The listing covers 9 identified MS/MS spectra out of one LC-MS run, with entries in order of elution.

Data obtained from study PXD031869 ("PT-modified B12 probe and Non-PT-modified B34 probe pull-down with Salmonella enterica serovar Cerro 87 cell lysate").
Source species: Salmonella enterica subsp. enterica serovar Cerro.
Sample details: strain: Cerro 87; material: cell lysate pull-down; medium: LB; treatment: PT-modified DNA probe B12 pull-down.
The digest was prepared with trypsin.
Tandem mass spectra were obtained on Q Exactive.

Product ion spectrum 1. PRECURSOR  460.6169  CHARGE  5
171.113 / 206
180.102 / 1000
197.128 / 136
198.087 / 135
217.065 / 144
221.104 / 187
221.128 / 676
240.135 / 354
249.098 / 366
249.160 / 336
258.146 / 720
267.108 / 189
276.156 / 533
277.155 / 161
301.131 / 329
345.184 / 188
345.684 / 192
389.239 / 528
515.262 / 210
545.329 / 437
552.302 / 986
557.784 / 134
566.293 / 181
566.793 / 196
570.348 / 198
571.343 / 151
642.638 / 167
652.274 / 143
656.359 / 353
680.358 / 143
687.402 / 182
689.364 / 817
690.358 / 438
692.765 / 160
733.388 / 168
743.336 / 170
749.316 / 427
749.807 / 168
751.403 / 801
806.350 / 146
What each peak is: 276.16: y2+, 389.24: y3+, 552.30: y4+, 689.36: y5+, 345.18: y5++, 566.29: y10++, 515.26: y13+++, 749.32: b13++, 258.15: y2-H2O+, 557.78: y10-NH3++, 197.13: b2-CH4SO+, 566.79: y10++ isotope
Best match: IM[Oxidation]NDEHFQHGGTNIHYLEK
Assignment confidence: good
Precursor mass error: -0.3 ppm | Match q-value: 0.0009

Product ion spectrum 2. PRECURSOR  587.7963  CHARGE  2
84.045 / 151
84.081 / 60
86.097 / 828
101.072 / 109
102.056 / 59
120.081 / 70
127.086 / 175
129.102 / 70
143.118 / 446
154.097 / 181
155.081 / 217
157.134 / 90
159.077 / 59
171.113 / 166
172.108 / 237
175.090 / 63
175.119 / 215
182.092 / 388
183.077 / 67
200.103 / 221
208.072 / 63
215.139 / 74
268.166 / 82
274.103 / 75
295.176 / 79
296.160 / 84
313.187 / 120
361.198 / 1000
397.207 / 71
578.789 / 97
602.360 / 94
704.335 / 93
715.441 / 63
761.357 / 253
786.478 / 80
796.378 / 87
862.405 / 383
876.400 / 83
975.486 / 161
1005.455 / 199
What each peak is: 175.12: y1+, 361.20: y2+, 704.34: y5+, 761.36: y6+, 862.41: y7+, 975.49: y8+, 200.10: b2+, 313.19: b3+, 182.09: b2-H2O+, 183.08: b2-NH3+, 295.18: b3-H2O+, 296.16: b3-NH3+, 397.21: b4-NH3+, 796.38: b8-H2O+, 101.07: a1+, 172.11: a2+, 578.79: precursor-H2O++, 159.08: int(TG), 215.14: int(IT), 274.10: int(TGD), 84.05: imm. Q-NH3, 86.10: imm. L/I
Best match: QAITGDLDWR
Assignment confidence: firm
Precursor mass error: +0.2 ppm | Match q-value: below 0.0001

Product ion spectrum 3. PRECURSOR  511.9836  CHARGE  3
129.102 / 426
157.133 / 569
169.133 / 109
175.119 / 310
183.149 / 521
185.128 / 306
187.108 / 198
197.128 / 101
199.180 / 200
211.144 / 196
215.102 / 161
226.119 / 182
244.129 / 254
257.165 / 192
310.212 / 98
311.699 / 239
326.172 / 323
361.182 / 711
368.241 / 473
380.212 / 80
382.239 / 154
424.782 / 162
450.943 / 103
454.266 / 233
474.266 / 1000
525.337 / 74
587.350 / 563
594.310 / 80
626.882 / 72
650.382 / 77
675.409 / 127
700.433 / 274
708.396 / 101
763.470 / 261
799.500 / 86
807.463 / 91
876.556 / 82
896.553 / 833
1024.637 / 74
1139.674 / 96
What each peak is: 175.12: y1+, 361.18: y3+, 474.27: y4+, 587.35: y5+, 700.43: y6+, 799.50: y7+, 896.55: y8+, 1139.67: y10+, 626.88: y11++, 675.41: y12++, 185.13: b2+, 157.13: a2+, 169.13: int(PV-CO), 183.15: int(PL-CO), 197.13: int(PV), 211.14: int(PL), 244.13: int(DK), 310.21: int(PVL), 326.17: int(PLD), 454.27: int(PLDK), 650.38: int(PLDKPV)
Best match: LAPLDKPVLIIGER
Assignment confidence: firm
Precursor mass error: -0.0 ppm | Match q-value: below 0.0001

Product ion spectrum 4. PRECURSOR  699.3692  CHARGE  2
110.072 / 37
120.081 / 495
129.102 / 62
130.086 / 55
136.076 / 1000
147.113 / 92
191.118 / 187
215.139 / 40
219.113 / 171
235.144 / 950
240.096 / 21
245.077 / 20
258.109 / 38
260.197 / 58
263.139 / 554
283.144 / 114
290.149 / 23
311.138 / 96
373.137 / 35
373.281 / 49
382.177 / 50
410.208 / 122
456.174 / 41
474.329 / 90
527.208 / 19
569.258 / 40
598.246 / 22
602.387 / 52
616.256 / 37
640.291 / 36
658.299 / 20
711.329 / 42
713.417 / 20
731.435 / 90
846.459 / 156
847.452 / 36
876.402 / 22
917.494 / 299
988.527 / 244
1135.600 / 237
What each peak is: 147.11: y1+, 260.20: y2+, 373.28: y3+, 474.33: y4+, 602.39: y5+, 731.44: y6+, 846.46: y7+, 917.49: y8+, 988.53: y9+, 1135.60: y10+, 263.14: b2+, 410.21: b3+, 129.10: y1-H2O+, 130.09: y1-NH3+, 713.42: y6-H2O+, 235.14: a2+, 191.12: int(FA-CO), 215.14: int(TL), 219.11: int(FA), 240.10: int(EQ-H2O), 245.08: int(DE), 258.11: int(EQ), 283.14: int(YF-CO), 290.15: int(FAA), 311.14: int(YF), 373.14: int(DEQ), 382.18: int(YFA), 120.08: imm. F, 136.08: imm. Y
Best match: VYFAADEQTLLK
Assignment confidence: firm
Precursor mass error: +0.0 ppm | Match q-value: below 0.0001

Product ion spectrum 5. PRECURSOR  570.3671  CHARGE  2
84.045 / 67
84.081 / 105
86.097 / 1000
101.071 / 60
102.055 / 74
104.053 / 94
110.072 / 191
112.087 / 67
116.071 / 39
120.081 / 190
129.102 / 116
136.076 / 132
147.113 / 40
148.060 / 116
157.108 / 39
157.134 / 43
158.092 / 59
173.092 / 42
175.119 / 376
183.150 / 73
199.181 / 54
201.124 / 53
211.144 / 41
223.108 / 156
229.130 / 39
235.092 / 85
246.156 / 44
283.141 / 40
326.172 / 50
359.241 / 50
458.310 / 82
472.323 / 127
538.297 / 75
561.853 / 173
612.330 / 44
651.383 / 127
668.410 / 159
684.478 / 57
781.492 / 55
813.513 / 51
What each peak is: 175.12: y1+, 246.16: y2+, 359.24: y3+, 472.32: y4+, 668.41: b6+, 781.49: b7+, 157.11: y1-H2O+, 158.09: y1-NH3+, 229.13: y2-NH3+, 651.38: b6-NH3+, 561.85: precursor-NH3++, 86.10: imm. L/I, 112.09: imm. R-NH3
Best match: RLLGLDLIAR
Assignment confidence: good
Precursor mass error: +0.9 ppm | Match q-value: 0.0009

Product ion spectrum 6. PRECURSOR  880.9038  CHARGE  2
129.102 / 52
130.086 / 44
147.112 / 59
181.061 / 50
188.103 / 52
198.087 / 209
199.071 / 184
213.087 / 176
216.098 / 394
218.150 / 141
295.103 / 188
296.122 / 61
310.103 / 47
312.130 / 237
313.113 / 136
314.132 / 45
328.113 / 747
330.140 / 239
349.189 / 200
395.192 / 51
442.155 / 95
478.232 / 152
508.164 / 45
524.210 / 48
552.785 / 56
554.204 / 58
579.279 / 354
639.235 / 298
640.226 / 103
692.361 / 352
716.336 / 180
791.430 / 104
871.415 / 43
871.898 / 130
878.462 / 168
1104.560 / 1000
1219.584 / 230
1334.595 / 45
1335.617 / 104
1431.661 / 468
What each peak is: 147.11: y1+, 218.15: y2+, 349.19: y3+, 478.23: y4+, 579.28: y5+, 692.36: y6+, 791.43: y7+, 878.46: y8+, 1104.56: y10+, 552.79: y10++, 1219.58: y11+, 1431.66: y13+, 716.34: y13++, 216.10: b2+, 330.14: b3+, 129.10: y1-H2O+, 130.09: y1-NH3+, 198.09: b2-H2O+, 199.07: b2-NH3+, 312.13: b3-H2O+, 313.11: b3-NH3+, 524.21: b5-H2O+, 639.24: b6-H2O+, 188.10: a2+, 871.90: precursor-H2O++, 213.09: int(PD), 296.12: int(PES-H2O), 314.13: int(PES), 328.11: int(PDD), 442.16: int(NPDD), 554.20: int(PDDPE)
Best match: QSNPDDPESVLTEMAK
Assignment confidence: firm
Precursor mass error: -0.2 ppm | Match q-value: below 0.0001

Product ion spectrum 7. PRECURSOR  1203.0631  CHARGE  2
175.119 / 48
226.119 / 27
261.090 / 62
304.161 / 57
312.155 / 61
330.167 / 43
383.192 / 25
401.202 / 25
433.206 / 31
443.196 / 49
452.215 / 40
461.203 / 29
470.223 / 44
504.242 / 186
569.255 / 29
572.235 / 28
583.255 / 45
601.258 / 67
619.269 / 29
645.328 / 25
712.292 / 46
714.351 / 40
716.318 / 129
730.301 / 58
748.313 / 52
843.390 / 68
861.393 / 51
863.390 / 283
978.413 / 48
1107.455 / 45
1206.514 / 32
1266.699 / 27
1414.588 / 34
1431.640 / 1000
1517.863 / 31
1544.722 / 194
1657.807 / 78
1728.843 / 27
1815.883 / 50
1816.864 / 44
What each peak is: 175.12: y1+, 304.16: y2+, 433.21: y3+, 504.24: y4+, 619.27: y5+, 716.32: y6+, 863.39: y7+, 978.41: y8+, 1107.46: y9+, 1206.51: y10+, 1431.64: y12+, 1544.72: y13+, 1657.81: y14+, 1728.84: y15+, 1815.88: y16+, 330.17: b3+, 461.20: b4+, 748.31: b7+, 861.39: b8+, 601.26: y5-H2O+, 312.16: b3-H2O+, 443.20: b4-H2O+, 572.24: b5-H2O+, 730.30: b7-H2O+, 843.39: b8-H2O+, 226.12: int(PQ), 261.09: int(ME), 401.20: int(ESAL), 569.26: int(PQVED)
Best match: ESIMESALLPQVEDFPDAEER
Assignment confidence: firm
Precursor mass error: +0.5 ppm | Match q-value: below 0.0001

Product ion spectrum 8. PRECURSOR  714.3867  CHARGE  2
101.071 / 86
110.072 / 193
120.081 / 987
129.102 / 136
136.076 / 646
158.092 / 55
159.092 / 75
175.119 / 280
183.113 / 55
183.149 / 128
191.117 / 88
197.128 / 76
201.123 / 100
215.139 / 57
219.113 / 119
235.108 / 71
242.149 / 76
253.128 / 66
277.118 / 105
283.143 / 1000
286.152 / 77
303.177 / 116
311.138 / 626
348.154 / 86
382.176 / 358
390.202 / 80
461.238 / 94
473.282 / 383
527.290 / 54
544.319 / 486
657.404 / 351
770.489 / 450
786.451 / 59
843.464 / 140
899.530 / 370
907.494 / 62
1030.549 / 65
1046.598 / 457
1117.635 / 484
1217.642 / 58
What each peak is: 175.12: y1+, 303.18: y2+, 473.28: y4+, 544.32: y5+, 657.40: y6+, 770.49: y7+, 899.53: y8+, 1046.60: y9+, 1117.64: y10+, 311.14: b2+, 382.18: b3+, 158.09: y1-NH3+, 286.15: y2-NH3+, 527.29: y5-NH3+, 283.14: a2+, 191.12: int(AF-CO), 219.11: int(AF), 235.11: int(YA), 242.15: int(IQ), 277.12: int(FE), 348.15: int(AFE), 390.20: int(FEL), 461.24: int(AFEL), 101.07: imm. Q, 120.08: imm. F, 136.08: imm. Y
Best match: FYAFELIAGIQR
Assignment confidence: firm
Precursor mass error: -1.4 ppm | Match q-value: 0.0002

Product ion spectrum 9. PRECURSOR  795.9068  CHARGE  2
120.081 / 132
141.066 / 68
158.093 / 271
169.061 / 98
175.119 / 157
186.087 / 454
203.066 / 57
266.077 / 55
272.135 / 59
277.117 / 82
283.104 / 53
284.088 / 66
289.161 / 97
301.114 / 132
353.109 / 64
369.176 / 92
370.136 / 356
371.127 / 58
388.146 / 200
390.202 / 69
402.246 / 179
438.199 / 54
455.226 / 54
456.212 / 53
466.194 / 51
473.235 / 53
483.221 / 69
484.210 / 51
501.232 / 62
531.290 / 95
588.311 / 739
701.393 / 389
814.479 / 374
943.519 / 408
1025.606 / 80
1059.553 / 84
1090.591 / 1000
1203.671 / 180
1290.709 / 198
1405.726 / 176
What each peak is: 175.12: y1+, 289.16: y2+, 402.25: y3+, 531.29: y4+, 588.31: y5+, 701.39: y6+, 814.48: y7+, 943.52: y8+, 1090.59: y9+, 1203.67: y10+, 1290.71: y11+, 1405.73: y12+, 186.09: b2+, 301.11: b3+, 388.15: b4+, 501.23: b5+, 272.14: y2-NH3+, 169.06: b2-NH3+, 283.10: b3-H2O+, 284.09: b3-NH3+, 370.14: b4-H2O+, 483.22: b5-H2O+, 158.09: a2+, 473.24: a5+, 203.07: int(DS), 277.12: int(FE), 390.20: int(IFE), 120.08: imm. F
Best match: NADSIFELLGELNR
Assignment confidence: firm
Precursor mass error: -3.7 ppm | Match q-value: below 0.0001